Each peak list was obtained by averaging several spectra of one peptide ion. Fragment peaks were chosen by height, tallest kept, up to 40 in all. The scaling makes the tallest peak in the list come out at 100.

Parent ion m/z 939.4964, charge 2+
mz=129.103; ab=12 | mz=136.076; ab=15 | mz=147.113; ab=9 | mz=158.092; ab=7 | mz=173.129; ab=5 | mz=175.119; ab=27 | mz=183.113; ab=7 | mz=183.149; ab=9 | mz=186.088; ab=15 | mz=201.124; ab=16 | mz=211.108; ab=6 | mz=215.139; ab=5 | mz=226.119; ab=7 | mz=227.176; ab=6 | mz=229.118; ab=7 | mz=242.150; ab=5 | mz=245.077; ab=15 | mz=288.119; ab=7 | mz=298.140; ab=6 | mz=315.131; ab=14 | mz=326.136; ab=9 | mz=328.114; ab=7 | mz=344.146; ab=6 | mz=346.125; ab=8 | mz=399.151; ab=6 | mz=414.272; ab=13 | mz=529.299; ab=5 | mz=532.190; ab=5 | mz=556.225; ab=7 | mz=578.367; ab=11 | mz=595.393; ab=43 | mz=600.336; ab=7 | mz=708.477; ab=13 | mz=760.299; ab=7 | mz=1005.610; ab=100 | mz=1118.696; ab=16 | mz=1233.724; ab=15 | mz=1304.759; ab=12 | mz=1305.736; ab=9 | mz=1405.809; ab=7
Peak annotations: {"1005.610": "y_9", "595.393": "y_5", "175.119": "y_1", "201.124": "a_2", "1118.696": "y_10", "1233.724": "y_11", "245.077": "internal DE", "708.477": "y_6", "1304.759": "y_12", "578.367": "y_5-17", "326.136": "b_3-18", "346.125": "internal DET", "328.114": "internal DET-18", "556.225": "b_5-18", "760.299": "b_7", "1405.809": "y_13", "229.118": "b_2", "288.119": "internal TAD", "158.092": "y_1-17", "298.140": "internal PAE", "211.108": "b_2-18", "344.146": "b_3", "227.176": "internal LL"}
Call: EVDETADLPAELPPLLR (very high, 99%)
PTMs: none | Backbone bonds with an ion: 10 of 16 | Protein's organism: Escherichia coli

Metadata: The sample was obtained from Escherichia coli. Fragmentation | HCD.